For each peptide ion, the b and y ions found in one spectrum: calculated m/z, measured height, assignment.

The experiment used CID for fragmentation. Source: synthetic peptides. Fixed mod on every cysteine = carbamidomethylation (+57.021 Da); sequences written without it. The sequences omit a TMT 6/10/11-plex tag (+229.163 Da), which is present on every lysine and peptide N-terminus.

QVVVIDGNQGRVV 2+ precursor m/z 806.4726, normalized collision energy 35
358.229 22 b(1)
430.277 3 y(4)
457.297 22 b(2)
528.793 3 y(10)²⁺
556.366 26 b(3)
558.336 3 y(5)
627.862 2 y(12)²⁺
655.434 25 b(4)
672.379 2 y(6)
698.399 27 b(11)²⁺
729.400 100 y(7)
747.933 12 b(12)²⁺
768.518 14 b(5)
844.427 9 y(8)
883.545 67 b(6)
940.567 3 b(7)
957.511 14 y(9)
1054.609 3 b(8)
1056.580 18 y(10)
1155.648 17 y(11)
1182.668 2 b(9)
1254.716 13 y(12)

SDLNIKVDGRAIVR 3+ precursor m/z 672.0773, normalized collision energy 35
229.658 3 y(4)²⁺
274.187 2 y(2)
317.202 5 b(1)
336.219 40 y(6)²⁺
387.271 3 y(3)
393.733 2 y(7)²⁺
432.229 46 b(2)
443.267 2 y(8)²⁺
458.309 11 y(4)
545.313 5 b(3)
565.353 21 b(6)²⁺
614.410 52 y(5)
614.887 35 b(7)²⁺
621.896 10 y(9)²⁺
659.356 13 b(4)
678.438 2 y(10)²⁺
735.459 5 y(11)²⁺
772.440 6 b(5)
778.962 6 b(10)²⁺
786.458 3 y(7)
792.001 63 y(12)²⁺
814.480 13 b(11)²⁺
871.022 24 b(12)²⁺
885.526 5 y(8)
920.556 100 b(13)²⁺
1343.793 22 b(8)

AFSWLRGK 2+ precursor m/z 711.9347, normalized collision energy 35
301.207 55 b(1)
351.745 3 y(4)²⁺
376.276 33 y(1)
433.297 84 y(2)
444.784 15 y(5)²⁺
448.276 47 b(2)
488.301 12 y(6)²⁺
495.790 20 b(6)²⁺
524.300 6 b(7)²⁺
535.308 42 b(3)
561.835 12 y(7)²⁺
589.398 18 y(3)
702.482 100 y(4)
721.387 15 b(4)
834.471 39 b(5)
888.562 30 y(5)
975.594 40 y(6)
990.572 45 b(6)
1047.594 17 b(7)
1122.662 56 y(7)

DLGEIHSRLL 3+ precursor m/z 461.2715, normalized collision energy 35
245.186 1 y(2)
313.193 65 y(5)²⁺
345.197 23 b(1)
369.735 77 y(6)²⁺
401.287 5 y(3)
434.256 15 y(7)²⁺
447.748 28 b(6)²⁺
488.319 68 y(4)
491.264 2 b(7)²⁺
515.303 11 b(3)
519.309 24 y(9)²⁺
569.314 10 b(8)²⁺
625.378 55 y(5)
644.345 100 b(4)
738.462 3 y(6)
757.429 46 b(5)

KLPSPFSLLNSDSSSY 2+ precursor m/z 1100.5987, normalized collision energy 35
443.177 3 y(4)
558.204 1 y(5)
587.428 33 b(1)
645.236 1 y(6)
664.921 27 b(8)²⁺
700.512 32 b(2)
721.463 32 b(9)²⁺
759.279 4 y(7)
778.484 50 b(10)²⁺
797.565 2 b(3)
822.000 12 b(11)²⁺
872.363 6 y(8)
879.514 100 b(12)²⁺
884.597 28 b(4)
923.030 28 b(13)²⁺
966.546 22 b(14)²⁺
985.447 3 y(9)
1010.062 23 b(15)²⁺
1072.479 4 y(10)
1128.718 15 b(6)
1215.750 10 b(7)
1316.600 14 y(12)
1328.834 24 b(8)
1403.633 1 y(13)
1441.918 35 b(9)
1500.685 21 y(14)
1555.961 11 b(10)
1613.769 12 y(15)
1642.993 2 b(11)
1758.020 1 b(12)

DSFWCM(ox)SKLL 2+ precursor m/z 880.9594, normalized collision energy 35
345.197 67 b(1)
579.298 33 b(3)
602.444 33 y(3)
758.870 67 b(8)²⁺
765.377 33 b(4)
815.412 100 b(9)²⁺

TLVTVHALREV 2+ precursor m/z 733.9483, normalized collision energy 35
331.218 26 b(1)
362.709 2 y(6)²⁺
403.230 8 y(3)
440.776 50 b(6)²⁺
444.302 49 b(2)
462.767 2 y(8)²⁺
476.295 52 b(7)²⁺
512.301 1 y(9)²⁺
516.314 14 y(4)
532.837 18 b(8)²⁺
543.370 53 b(3)
568.843 1 y(10)²⁺
587.351 25 y(5)
610.887 100 b(9)²⁺
644.418 43 b(4)
675.409 92 b(10)²⁺
724.410 68 y(6)
743.486 42 b(5)
823.478 30 y(7)
880.545 31 b(6)
924.526 87 y(8)
951.582 19 b(7)
1023.595 58 y(9)
1064.667 10 b(8)
1136.679 48 y(10)
1220.768 2 b(9)